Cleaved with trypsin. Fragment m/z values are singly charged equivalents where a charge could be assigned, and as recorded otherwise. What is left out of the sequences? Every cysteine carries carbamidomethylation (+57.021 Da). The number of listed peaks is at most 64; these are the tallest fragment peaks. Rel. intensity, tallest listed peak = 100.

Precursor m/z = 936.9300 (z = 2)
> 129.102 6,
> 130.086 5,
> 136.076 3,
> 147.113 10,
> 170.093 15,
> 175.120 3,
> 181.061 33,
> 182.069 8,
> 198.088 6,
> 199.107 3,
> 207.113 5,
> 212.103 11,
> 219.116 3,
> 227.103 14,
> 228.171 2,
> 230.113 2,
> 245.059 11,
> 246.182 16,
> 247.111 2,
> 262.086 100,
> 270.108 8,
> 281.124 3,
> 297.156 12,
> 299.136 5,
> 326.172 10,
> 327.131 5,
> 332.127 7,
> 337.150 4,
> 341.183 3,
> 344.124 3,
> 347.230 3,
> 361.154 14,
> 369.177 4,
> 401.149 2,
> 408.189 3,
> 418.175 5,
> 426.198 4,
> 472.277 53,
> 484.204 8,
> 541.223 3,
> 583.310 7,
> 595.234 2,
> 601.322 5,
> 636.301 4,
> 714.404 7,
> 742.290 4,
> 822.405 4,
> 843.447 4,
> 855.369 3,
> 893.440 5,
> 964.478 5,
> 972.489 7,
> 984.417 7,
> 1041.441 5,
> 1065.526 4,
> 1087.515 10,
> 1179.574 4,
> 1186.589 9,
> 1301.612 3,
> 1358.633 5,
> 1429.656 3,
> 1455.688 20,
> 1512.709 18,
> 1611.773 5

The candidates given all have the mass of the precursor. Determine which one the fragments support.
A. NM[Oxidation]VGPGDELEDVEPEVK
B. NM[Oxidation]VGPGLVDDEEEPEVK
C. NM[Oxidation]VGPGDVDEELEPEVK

It is C, NM[Oxidation]VGPGDVDEELEPEVK. For the b and y ions, the match counts are 13 for A, 12 for B and 17 for C.

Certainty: near certain
Fragment annotation: 262.086 is b2 | 472.277 is y4 | 1455.688 is y13 | 1512.709 is y14 | 246.182 is y2 | 227.103 is internal EP | 361.154 is b3 | 297.156 is b3-CH4SO | 212.103 is internal GPG | 245.059 is b2-NH3 | 1087.515 is y9 | 147.113 is y1 | 326.172 is internal PEV | 1186.589 is y10 | 484.204 is internal PGDVD | 270.108 is internal PGD | 972.489 is y8 | 583.310 is y5-H2O | 714.404 is y6 | 129.102 is y1-H2O | 198.088 is b2-CH4SO | 601.322 is y5 | 327.131 is internal GPGD | 418.175 is b4 | 1611.773 is y15 | 1358.633 is y12 | 130.086 is y1-NH3 | 843.447 is y7 | 369.177 is internal PGDV | 1301.612 is y11 | 219.116 is internal M[Oxidation]V-CO | 199.107 is internal EP-CO | 344.124 is b3-NH3 | 401.149 is b4-NH3 | 247.111 is internal M[Oxidation]V | 228.171 is y2-H2O